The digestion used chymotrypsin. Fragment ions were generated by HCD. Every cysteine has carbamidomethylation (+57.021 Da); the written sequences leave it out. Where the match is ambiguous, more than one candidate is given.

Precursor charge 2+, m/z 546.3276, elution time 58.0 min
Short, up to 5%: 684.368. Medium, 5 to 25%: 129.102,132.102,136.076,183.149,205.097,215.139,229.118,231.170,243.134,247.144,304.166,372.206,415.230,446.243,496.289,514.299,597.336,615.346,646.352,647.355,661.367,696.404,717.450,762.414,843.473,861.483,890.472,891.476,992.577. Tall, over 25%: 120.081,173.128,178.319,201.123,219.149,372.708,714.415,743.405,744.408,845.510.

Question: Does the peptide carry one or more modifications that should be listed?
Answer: No, none.

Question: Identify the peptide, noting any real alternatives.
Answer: VFGGGTKLTVL
Conf.: near certain, 99%
Not ruled out: nothing close

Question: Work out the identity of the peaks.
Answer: 132.102 = y1; 231.170 = y2; 845.510 = y9; 992.577 = y10; 247.144 = b2; 304.166 = b3; 647.355 = b7; 861.483 = b9; 743.405 = b8-NH3; 372.206 = b8-NH3^2; 843.473 = b9-H2O; 219.149 = a2; 173.128 = internal-TV-CO; 201.123 = internal-TV; 205.097 = internal-FG; 215.139 = internal-LT; 120.081 = immonium F